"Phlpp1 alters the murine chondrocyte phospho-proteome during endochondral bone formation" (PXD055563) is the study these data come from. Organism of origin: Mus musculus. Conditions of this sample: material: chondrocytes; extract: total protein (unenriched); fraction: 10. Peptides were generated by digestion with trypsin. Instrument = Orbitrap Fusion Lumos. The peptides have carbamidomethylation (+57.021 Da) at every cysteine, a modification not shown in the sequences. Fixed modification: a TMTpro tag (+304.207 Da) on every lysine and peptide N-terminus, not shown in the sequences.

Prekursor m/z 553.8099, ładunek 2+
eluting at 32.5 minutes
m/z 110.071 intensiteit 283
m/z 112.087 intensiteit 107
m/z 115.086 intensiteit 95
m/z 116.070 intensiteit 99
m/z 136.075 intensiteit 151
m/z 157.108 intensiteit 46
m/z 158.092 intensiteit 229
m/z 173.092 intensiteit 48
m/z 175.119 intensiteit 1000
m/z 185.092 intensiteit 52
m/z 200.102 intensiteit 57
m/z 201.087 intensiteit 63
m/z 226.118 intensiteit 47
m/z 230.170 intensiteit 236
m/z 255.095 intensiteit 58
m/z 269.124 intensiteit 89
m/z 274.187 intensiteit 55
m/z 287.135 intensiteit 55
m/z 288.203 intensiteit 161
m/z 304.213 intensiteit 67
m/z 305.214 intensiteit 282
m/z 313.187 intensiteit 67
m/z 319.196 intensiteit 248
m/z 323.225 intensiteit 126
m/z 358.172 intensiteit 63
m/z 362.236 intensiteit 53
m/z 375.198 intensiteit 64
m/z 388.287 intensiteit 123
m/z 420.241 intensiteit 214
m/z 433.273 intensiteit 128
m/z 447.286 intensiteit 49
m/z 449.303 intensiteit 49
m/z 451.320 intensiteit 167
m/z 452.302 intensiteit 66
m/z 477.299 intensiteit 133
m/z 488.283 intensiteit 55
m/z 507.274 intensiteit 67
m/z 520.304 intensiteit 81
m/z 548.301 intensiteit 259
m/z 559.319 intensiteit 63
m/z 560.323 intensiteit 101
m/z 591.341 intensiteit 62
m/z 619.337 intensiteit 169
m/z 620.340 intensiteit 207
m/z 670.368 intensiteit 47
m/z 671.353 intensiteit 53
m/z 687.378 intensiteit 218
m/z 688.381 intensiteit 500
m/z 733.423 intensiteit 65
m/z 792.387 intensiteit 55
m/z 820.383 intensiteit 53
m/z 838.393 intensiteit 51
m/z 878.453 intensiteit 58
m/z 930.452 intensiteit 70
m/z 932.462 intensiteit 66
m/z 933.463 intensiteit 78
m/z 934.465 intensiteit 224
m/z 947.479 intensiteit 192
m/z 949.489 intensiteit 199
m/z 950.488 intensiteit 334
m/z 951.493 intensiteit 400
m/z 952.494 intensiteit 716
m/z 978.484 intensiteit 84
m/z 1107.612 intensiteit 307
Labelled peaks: 175.119 is y1 +R, 375.198 is y3 +AE, 488.283 is y4 +I, 559.319 is y5 +A, 687.378 is y6 +Q, 420.241 is b1 +D, 548.301 is b2 +Q, 619.337 is b3 +A, 157.108 is y1-H2O, 158.092 is y1-NH3, 287.135 is y2-NH3, 358.172 is y3-NH3, 520.304 is a2, 591.341 is a3, 313.187 is int(QAI), 112.087 is immonium R-NH3, 305.214 is cleaved tag
Possible identities: {"DQAIAER": "95%"}
Formula: C40[13C]7H80N12[15N]2O16 | Theoretical neutral mass: 1105.6052 Da | Cleavages seen: 5 of 6 | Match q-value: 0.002 | Source protein: Abscission/NoCut checkpoint regulator (Zfyve19, Q9DAZ9) | Taxon: Mus musculus | Order not fixed by the main ion series: A5-E6